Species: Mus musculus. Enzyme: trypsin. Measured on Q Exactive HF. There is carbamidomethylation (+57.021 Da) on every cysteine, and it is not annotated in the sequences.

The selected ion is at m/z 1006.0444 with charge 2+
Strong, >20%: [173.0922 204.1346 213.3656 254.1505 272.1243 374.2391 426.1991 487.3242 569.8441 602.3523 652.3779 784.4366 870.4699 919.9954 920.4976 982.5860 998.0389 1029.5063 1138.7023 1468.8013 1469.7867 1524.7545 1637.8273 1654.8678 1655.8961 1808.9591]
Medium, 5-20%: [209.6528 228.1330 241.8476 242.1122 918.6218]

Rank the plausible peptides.
ATVGDVNTDRPGLLDLK(ac)GK
Confidence: 98%

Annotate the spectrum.
204.1346	y2 +GK
374.2391	y3 +K(ac)
487.3242	y4 +L
602.3523	y5 +D
982.5860	y9
1138.7023	y10 +R
569.8441	y10++
1468.8013	y13 +NTD
784.4366	y14++ +V
870.4699	y16++ +GD
919.9954	y17++ +V
173.0922	b2 +AT
1029.5063	b10
1524.7545	b15
1637.8273	b16 +L
254.1505	b3-H2O
426.1991	b5-H2O
228.1330	internal-K(ac)G
272.1243	internal-VGD
920.4976	y17++ isotope

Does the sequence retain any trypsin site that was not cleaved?
No missed sites.

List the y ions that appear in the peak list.
y2, y3, y4, y5, y9, y10, y13, y14, y16 and y17.